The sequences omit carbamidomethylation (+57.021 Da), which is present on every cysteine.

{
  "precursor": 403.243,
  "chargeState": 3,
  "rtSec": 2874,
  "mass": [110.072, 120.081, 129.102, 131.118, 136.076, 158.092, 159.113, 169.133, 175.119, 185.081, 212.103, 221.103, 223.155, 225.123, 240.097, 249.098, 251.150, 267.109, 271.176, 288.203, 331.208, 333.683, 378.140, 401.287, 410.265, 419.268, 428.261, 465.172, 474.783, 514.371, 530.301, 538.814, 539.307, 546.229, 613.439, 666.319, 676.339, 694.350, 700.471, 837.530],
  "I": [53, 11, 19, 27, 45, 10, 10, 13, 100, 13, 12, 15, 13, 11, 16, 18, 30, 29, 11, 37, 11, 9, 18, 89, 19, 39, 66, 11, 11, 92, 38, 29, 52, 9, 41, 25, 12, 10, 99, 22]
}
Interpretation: RYSTSLVIIR
Probability correct: 55%
Next best: RYSTSVLIIR [40%]
Two adjacent residues could be the other way round.
Measured neutral mass: 1206.707 Da
Interpreted peaks under the best match: 175.12 (y1), 288.20 (y2), 401.29 (y3), 613.44 (y5), 700.47 (y6), 158.09 (y1-NH3), 271.18 (y2-NH3), 136.08 (immonium Y)

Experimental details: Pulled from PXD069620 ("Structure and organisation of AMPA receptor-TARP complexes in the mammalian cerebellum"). The sample material stems from Sus scrofa domesticus. Proteins were digested with trypsin. Run on Q Exactive Plus, fragmented with HCD.